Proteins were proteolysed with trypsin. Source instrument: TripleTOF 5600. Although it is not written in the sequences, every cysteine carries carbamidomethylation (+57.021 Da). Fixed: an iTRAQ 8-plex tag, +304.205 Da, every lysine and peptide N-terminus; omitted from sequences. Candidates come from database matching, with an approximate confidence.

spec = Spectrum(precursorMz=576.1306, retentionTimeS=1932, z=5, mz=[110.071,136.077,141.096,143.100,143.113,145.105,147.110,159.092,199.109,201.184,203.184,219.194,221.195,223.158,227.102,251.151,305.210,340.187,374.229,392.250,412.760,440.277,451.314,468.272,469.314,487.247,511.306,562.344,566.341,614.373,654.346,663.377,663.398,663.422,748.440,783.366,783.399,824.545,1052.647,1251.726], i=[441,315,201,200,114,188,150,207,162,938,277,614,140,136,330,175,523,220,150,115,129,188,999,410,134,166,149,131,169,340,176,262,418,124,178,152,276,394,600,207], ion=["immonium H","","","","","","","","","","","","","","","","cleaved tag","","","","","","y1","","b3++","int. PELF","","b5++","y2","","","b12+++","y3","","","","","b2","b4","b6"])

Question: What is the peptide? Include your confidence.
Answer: SKLDAQPELFIHIIPDK
Match confidence: 99%

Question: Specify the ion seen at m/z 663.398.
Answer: It is y3 at m/z 663.398: the last 3 residues (PDK), charge 1+.

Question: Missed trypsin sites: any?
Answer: The enzyme failed to cut after K2, giving a count of 1.

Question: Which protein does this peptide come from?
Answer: Histidine kinase/HSP90-like ATPase domain-containing protein (Ahy_B01g052015, A0A445AND8), residues 55 to 71 (shared; other genes: 1).